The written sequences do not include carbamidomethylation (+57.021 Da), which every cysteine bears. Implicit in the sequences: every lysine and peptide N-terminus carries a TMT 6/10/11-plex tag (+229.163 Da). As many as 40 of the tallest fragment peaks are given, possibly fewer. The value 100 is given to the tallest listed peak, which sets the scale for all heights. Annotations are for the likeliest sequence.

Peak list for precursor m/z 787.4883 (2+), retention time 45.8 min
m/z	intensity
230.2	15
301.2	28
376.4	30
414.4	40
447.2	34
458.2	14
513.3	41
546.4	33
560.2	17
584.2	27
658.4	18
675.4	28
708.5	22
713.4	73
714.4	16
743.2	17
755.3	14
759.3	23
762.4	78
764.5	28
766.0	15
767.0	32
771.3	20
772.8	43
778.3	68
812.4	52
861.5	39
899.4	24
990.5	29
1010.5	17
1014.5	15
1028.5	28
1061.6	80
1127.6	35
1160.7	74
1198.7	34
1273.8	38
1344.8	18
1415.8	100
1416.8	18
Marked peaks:
1061.6 → y8
762.4 → y5
1160.7 → y9
713.4 → b5
778.3 → parent-H2O++
812.4 → b6
513.3 → b3
414.4 → b2
861.5 → y6
1273.8 → y10
1127.6 → b9
1198.7 → b10
447.2 → y2
546.4 → y3
376.4 → y1
990.5 → y7
301.2 → b1
1028.5 → b8
675.4 → y4
584.2 → b4
899.4 → b7
658.4 → y4-NH3
1010.5 → b8-H2O
714.4 → b5 isotope
Candidate sequences:
#1 AIVAEVSEVAK | 0.99
Mods: only the fixed ones
Formula: C65[13C]8H126N14[15N]2O21
Calculated mass: 1572.9493 Da
Cleavages seen: 10 of 10
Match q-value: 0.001
Protein: Large ribosomal subunit protein uL10 (rplJ, P0A7J5)
Residues: 10-20
Taxon: Escherichia coli

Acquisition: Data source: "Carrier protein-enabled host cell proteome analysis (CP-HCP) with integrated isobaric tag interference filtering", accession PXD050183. Sample from Escherichia coli. The sample: strain: DH5-alpha; material: cell lysate digest; medium: LB broth. Cleavage enzyme: trypsin. For these measurements the instrument was Orbitrap Fusion and fragmentation was done by CID. Fragments were measured at unit resolution, so match them within 0.5 m/z.